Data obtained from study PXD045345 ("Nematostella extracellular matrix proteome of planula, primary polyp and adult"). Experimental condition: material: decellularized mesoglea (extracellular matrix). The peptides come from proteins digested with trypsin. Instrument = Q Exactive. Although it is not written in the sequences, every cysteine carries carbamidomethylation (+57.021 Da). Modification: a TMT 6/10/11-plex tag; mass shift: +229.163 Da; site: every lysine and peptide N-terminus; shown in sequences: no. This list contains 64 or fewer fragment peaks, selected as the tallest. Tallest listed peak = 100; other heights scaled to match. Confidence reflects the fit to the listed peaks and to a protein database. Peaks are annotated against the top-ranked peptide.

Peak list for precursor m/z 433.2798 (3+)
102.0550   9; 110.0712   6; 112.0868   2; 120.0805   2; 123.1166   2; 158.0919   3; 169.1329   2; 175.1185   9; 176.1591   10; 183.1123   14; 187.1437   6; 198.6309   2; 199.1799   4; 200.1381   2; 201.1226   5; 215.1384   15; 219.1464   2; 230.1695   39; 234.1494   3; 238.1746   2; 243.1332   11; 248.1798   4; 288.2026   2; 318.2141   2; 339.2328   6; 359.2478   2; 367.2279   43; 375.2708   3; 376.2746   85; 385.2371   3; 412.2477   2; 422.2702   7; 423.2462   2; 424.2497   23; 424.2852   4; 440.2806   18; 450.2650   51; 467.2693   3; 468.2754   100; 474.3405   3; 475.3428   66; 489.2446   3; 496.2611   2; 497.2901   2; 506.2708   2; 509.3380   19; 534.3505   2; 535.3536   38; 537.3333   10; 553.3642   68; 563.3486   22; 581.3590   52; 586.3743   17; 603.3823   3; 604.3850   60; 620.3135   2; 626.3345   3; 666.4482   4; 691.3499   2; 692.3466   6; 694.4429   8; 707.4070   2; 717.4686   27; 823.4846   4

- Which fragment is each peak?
  y1+ +K	376.27
y2+ +V	475.34
y2++	238.17
y3+ +E	604.39
y4+ +I	717.47
b1+ +H	367.23
b2+ +T	468.28
b3+ +I	581.36
b4+ +I	694.44
b5+ +E	823.48
b5++	412.25
y1-NH3+	359.25
y3-H2O+	586.37
b2-H2O+	450.27
b3-H2O+	563.35
a1+	339.23
a2+	440.28
a3+	553.36
a4+	666.45
internal-TI-CO	187.14
internal-TI	215.14
internal-IE	243.13
imm(E)	102.06
imm(H)	110.07
tag ion	230.17

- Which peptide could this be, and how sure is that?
  HTIIEVK
P(correct): 99%

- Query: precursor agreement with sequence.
  Theoretical m/z = 433.2796, thus error = +0.3 ppm.

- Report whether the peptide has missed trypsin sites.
  Count: 0.

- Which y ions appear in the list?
  y1, y2, y3 and y4.

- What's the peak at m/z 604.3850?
  The peak at m/z 604.3850 is y3+: the last 3 residues (EVK), charge 1+.